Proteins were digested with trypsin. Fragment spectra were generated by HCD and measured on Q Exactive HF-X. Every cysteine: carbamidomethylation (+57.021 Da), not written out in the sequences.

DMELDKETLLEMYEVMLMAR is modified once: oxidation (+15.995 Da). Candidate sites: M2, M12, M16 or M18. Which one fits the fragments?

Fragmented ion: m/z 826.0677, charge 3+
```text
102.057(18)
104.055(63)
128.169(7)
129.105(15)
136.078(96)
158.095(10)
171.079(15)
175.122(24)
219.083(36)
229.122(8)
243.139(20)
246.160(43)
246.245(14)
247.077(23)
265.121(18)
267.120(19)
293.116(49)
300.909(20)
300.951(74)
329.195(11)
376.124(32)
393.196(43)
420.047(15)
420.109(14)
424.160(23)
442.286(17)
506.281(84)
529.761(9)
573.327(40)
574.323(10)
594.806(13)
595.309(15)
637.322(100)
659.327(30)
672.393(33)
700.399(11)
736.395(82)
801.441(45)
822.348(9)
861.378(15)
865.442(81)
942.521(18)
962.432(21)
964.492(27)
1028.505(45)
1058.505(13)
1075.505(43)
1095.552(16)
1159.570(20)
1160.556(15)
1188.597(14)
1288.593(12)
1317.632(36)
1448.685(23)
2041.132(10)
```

The ions y3 at 393.196 and y4 at 506.281 fit M18 and not M16. The ions y4 at 506.281, y5 at 637.322 and y6 at 736.395 fit M18 and not M12. The site that agrees with y4 at 506.281, y5 at 637.322 and y6 at 736.395 is M18 and not M2. Modification site M18, peptide DMELDKETLLEMYEVMLM[+15.9949]AR.

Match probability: 99%
Assignments: 102.057: imm. E; 104.055: imm. M; 136.078: imm. Y; 158.095: y1-NH3; 175.122: y1; 219.083: a2; 229.122: internal LD; 243.139: internal EL; 246.160: y2; 247.077: b2; 265.121: internal YE-CO; 293.116: internal YE; 329.195: y3-CH4SO; 376.124: b3; 393.196: y3; 424.160: internal EMY; 442.286: y4-CH4SO; 506.281: y4; 573.327: y5-CH4SO; 594.806: b10^2; 595.309: b10^2 iso1; 637.322: y5; 659.327: b11^2; 672.393: y6-CH4SO; 736.395: y6; 801.441: y7-CH4SO; 861.378: b7; 865.442: y7; 962.432: b8; 1028.505: y8; 1075.505: b9; 1095.552: y9-CH4SO; 1188.597: b10; 1288.593: y10; 1317.632: b11; 1448.685: b12